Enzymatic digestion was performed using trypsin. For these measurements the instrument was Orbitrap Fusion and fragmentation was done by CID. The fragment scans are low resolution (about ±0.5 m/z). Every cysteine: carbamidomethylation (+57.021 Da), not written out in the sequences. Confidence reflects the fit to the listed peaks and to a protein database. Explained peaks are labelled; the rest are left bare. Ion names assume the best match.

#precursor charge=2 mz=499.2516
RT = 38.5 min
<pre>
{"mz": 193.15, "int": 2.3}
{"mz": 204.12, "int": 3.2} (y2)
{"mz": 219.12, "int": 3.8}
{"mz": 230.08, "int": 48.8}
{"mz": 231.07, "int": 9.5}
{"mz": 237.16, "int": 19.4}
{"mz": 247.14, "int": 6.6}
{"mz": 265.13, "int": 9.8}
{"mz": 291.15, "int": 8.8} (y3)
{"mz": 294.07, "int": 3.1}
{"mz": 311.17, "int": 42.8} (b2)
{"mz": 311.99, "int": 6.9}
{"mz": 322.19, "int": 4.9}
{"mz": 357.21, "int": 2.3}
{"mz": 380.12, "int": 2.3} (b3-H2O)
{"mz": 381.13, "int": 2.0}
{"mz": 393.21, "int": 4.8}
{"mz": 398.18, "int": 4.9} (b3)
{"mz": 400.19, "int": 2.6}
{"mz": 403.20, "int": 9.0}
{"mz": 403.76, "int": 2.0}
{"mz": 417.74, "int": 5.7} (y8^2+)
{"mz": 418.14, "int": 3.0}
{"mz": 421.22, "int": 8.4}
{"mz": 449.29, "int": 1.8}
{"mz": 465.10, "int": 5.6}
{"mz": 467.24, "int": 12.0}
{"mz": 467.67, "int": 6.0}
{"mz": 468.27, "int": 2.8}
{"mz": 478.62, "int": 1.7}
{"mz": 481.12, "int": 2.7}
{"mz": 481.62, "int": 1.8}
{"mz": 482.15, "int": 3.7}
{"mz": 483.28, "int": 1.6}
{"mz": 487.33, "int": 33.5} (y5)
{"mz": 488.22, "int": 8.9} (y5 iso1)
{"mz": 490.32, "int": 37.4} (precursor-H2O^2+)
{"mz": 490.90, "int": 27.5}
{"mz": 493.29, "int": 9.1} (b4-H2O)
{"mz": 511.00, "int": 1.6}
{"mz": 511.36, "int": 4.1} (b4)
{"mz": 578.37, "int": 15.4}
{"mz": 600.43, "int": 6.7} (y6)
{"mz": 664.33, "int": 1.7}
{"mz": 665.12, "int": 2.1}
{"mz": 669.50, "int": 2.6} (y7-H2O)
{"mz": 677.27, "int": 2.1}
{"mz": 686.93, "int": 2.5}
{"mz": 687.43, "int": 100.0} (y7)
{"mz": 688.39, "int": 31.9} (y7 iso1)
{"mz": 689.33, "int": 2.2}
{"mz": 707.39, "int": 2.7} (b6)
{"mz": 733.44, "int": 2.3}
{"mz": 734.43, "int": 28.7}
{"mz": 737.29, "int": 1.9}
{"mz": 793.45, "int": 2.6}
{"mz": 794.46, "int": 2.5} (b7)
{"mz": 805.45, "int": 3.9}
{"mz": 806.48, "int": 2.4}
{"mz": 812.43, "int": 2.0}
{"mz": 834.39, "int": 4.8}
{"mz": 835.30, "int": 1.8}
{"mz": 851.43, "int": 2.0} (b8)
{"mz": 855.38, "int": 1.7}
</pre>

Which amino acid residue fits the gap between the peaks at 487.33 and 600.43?
The difference is 113.10, which corresponds to leucine or isoleucine (L/I), residue mass 113.08.

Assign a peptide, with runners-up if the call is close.
  YM[Oxidation]SLPVSGK (prob. 99%)

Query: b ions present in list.
b2, b3, b4, b6, b7 and b8.

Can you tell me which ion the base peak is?
m/z 687.43 is due to y7, that is, the last 7 residues (SLPVSGK), charge 1+.